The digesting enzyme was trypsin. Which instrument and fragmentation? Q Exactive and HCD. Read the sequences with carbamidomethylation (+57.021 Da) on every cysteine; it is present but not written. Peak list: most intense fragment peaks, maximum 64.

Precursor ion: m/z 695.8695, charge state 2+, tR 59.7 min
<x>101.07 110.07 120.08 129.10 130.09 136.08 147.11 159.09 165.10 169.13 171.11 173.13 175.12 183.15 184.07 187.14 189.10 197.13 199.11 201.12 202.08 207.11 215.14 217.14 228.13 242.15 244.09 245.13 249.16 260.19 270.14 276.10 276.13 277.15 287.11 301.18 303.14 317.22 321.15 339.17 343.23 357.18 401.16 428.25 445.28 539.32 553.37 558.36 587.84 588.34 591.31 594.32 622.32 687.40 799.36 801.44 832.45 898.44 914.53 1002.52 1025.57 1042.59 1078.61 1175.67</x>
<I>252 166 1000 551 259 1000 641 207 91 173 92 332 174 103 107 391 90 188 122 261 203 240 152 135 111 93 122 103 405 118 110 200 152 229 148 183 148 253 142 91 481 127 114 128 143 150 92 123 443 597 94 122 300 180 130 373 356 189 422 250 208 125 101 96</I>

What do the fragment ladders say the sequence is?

The neutral mass of the precursor (m/z 695.8695, 2+) is 1389.724 Da.

The y ions, taken from the C-terminus, build up from water plus a proton (19.018):
y1 147.11: +128.09 = K
y2 260.19: +113.08 = L/I
y3 317.22: +57.03 = G
y4 445.28: +128.06 = Q
y5 558.36: +113.08 = L/I
y6 687.40: +129.04 = E
y7 801.44: +114.04 = N
y8 914.53: +113.09 = L/I
y9 1042.59: +128.06 = Q
Last y ion to whole peptide (MH+): 348.14 = an unassigned stretch

These steps get as far as {348.14}QLNELQGLK, leaving the gaps open. Any L could be I.

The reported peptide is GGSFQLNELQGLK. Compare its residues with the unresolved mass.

348.14: GGSF, 348.143 by calculation
Total: 1389.725 Da calculated, 1389.724 Da from the precursor.

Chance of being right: 0.99
Fragment ions: 101.07 -> Q immonium | 120.08 -> F immonium | 129.10 -> y1-H2O | 130.09 -> y1-NH3 | 147.11 -> y1 | 184.07 -> b3-H2O | 202.08 -> b3 | 260.19 -> y2 | 317.22 -> y3 | 339.17 -> internal-LNE-H2O | 357.18 -> internal-LNE | 428.25 -> y4-NH3 | 445.28 -> y4 | 558.36 -> y5 | 687.40 -> y6 | 801.44 -> y7 | 914.53 -> y8 | 1025.57 -> y9-NH3 | 1042.59 -> y9